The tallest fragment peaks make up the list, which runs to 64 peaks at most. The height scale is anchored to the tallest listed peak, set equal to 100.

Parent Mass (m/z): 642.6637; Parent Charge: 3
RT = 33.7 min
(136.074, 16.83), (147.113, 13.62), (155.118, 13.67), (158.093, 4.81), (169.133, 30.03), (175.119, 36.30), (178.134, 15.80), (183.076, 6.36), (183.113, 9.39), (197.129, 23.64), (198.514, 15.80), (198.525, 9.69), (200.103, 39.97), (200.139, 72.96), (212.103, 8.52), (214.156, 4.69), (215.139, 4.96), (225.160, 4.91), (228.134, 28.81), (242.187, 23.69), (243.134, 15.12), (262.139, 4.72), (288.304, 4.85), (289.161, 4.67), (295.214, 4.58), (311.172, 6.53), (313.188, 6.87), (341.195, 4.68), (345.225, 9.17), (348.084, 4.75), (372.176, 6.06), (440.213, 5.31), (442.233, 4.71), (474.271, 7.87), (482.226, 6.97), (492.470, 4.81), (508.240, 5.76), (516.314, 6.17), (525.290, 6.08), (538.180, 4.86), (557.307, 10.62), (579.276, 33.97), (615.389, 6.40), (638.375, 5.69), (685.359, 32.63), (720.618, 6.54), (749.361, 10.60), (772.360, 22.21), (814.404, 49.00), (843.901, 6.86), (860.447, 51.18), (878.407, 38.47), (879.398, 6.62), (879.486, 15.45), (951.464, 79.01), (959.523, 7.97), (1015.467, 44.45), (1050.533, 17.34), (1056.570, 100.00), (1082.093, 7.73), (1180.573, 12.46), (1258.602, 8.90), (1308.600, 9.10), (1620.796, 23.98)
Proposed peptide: LKAQLEEVHEQM(+15.99)EGLR, very likely, 90%
Mods: oxidation on M12; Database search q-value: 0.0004; Precursor neutral mass: 1924.969 Da
Marked peaks: y(1)-NH3 (158.093); y(1) (175.119); b(2)-NH3 (225.160); b(2) (242.187); b(3)-H2O (295.214); y(3) (345.225); y(4) (474.271); y(8)^2+ (508.240); y(5)-CH4SO (557.307); y(6) (749.361); y(7)-CH4SO (814.404); y(7) (878.407); y(8)-CH4SO (951.464); y(8) (1015.467); y(9)-CH4SO (1050.533); b(14)-H2O (1620.796)

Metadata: The origin of the sample is Schistosoma mansoni. Enzymatic digestion was performed using trypsin.